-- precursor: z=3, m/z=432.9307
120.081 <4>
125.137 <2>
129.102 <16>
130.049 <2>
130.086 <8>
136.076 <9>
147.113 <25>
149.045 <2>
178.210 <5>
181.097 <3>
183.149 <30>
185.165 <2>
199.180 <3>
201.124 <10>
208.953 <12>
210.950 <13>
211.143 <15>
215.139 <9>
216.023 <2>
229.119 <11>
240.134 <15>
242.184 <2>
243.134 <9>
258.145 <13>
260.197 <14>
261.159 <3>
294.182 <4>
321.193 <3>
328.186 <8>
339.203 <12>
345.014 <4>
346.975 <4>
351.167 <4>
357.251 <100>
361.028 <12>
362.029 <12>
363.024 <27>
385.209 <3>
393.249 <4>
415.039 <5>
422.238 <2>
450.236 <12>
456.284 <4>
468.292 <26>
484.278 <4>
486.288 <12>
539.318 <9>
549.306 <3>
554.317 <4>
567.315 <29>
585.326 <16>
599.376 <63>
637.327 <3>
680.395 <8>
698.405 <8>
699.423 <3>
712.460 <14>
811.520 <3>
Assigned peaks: 147.113 -> y1 +K | 260.197 -> y2 +I | 357.251 -> y3 +P | 486.288 -> y4 +E | 599.376 -> y5 +L | 712.460 -> y6 +L | 811.520 -> y7 +V | 258.145 -> b2 +EK | 585.326 -> b5 +VEV | 698.405 -> b6 +L | 129.102 -> y1-H2O | 130.086 -> y1-NH3 | 240.134 -> b2-H2O | 339.203 -> b3-H2O | 567.315 -> b5-H2O | 680.395 -> b6-H2O | 183.149 -> int(PI-CO) | 201.124 -> int(VE-CO) | 211.143 -> int(PI) | 215.139 -> int(LE-CO) | 229.119 -> int(VE) | 243.134 -> int(LE) | 328.186 -> int(VEV) | 456.284 -> int(KVEV)
Leading candidate: EKVEVLLEPIK - 0.99
PTMs: none | Molecular formula: C60H105N13O18 | Calculated monoisotopic mass: 1295.7701 Da | Error: +0.2 ppm | Bond coverage: 8 of 10 | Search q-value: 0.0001 | Observed mass: 1295.770 Da | Order not fixed by the main ion series: E1-K2, V3-E4

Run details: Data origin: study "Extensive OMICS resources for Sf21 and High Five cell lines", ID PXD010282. Organisms in this study: Spodoptera frugiperda and Trichoplusia ni. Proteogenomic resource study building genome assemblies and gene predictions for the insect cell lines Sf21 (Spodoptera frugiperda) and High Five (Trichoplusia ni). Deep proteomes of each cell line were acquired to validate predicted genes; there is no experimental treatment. Sample details: strain: High Five; material: cells; extract: tryptic peptides, high pH reversed-phase prefractionated; method: MaxQuant Andromeda peak list, HCD FTMS. The proteins had been digested by trypsin. These are deconvoluted peaks, so an ion of higher charge, the precursor included, can appear at its 1+ m/z.